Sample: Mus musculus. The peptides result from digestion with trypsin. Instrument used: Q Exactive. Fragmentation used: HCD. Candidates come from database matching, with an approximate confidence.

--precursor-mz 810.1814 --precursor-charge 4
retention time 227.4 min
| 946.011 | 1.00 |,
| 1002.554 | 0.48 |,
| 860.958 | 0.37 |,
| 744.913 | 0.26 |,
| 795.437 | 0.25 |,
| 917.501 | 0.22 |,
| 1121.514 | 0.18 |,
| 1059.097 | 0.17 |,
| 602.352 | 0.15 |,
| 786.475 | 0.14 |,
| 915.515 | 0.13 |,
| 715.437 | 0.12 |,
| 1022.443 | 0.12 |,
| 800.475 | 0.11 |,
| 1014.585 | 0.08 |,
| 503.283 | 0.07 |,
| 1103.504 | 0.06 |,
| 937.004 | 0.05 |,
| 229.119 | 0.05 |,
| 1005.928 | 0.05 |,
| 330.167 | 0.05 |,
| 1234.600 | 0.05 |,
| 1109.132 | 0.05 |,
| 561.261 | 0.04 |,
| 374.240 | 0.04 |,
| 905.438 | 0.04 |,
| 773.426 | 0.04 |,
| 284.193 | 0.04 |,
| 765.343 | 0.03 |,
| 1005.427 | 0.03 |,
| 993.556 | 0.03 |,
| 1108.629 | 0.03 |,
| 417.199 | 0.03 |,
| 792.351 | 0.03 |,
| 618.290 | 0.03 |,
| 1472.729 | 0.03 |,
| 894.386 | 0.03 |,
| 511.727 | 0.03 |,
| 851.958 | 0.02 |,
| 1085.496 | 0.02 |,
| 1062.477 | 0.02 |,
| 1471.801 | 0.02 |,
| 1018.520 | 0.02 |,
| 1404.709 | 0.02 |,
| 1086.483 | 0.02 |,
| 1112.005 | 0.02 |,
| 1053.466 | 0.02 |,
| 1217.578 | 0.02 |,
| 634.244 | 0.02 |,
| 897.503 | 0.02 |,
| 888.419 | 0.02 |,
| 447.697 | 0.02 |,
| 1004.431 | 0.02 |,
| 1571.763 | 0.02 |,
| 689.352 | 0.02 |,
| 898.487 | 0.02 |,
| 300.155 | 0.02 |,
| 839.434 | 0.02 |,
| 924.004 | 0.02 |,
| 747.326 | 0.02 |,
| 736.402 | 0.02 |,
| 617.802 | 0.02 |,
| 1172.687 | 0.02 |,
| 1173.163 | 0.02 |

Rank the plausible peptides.
SELSSNFEQVILGLMTPTVLYDVQELRR [probable, 90%]

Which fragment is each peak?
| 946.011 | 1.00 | y16++,
| 1002.554 | 0.48 | y17++,
| 860.958 | 0.37 | y14++,
| 744.913 | 0.26 | y12++,
| 795.437 | 0.25 | y13++,
| 917.501 | 0.22 | y15++,
| 1121.514 | 0.18 | b10,
| 1059.097 | 0.17 | y18++,
| 602.352 | 0.15 | ?,
| 786.475 | 0.14 | ?,
| 915.515 | 0.13 | ?,
| 715.437 | 0.12 | ?,
| 1022.443 | 0.12 | b9,
| 800.475 | 0.11 | y6,
| 1014.585 | 0.08 | ?,
| 503.283 | 0.07 | ?,
| 1103.504 | 0.06 | b10-H2O,
| 937.004 | 0.05 | y16-H2O++,
| 229.119 | 0.05 | ?,
| 1005.928 | 0.05 | ?,
| 330.167 | 0.05 | b3,
| 1234.600 | 0.05 | b11,
| 1109.132 | 0.05 | y19++ isotope,
| 561.261 | 0.04 | ?,
| 374.240 | 0.04 | ?,
| 905.438 | 0.04 | ?,
| 773.426 | 0.04 | ?,
| 284.193 | 0.04 | ?,
| 765.343 | 0.03 | b7,
| 1005.427 | 0.03 | b9-NH3,
| 993.556 | 0.03 | y17-H2O++,
| 1108.629 | 0.03 | y19++,
| 417.199 | 0.03 | b4,
| 792.351 | 0.03 | ?,
| 618.290 | 0.03 | ?,
| 1472.729 | 0.03 | ?,
| 894.386 | 0.03 | b8,
| 511.727 | 0.03 | ?,
| 851.958 | 0.02 | y14-H2O++,
| 1085.496 | 0.02 | ?,
| 1062.477 | 0.02 | ?,
| 1471.801 | 0.02 | y12-NH3,
| 1018.520 | 0.02 | ?,
| 1404.709 | 0.02 | b13,
| 1086.483 | 0.02 | ?,
| 1112.005 | 0.02 | ?,
| 1053.466 | 0.02 | ?,
| 1217.578 | 0.02 | b11-NH3,
| 634.244 | 0.02 | ?,
| 897.503 | 0.02 | ?,
| 888.419 | 0.02 | ?,
| 447.697 | 0.02 | ?,
| 1004.431 | 0.02 | b9-H2O,
| 1571.763 | 0.02 | ?,
| 689.352 | 0.02 | internal-PTVLYD,
| 898.487 | 0.02 | ?,
| 300.155 | 0.02 | internal-TPT,
| 839.434 | 0.02 | ?,
| 924.004 | 0.02 | ?,
| 747.326 | 0.02 | b7-H2O,
| 736.402 | 0.02 | y12-NH3++,
| 617.802 | 0.02 | ?,
| 1172.687 | 0.02 | ?,
| 1173.163 | 0.02 | ?

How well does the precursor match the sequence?
Calc. m/z 810.1761, error +6.6 ppm.

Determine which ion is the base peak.
The peak at m/z 946.011 is the ion y16++, which here means the last 16 residues (GLMTPTVLYDVQELRR), charge 2+.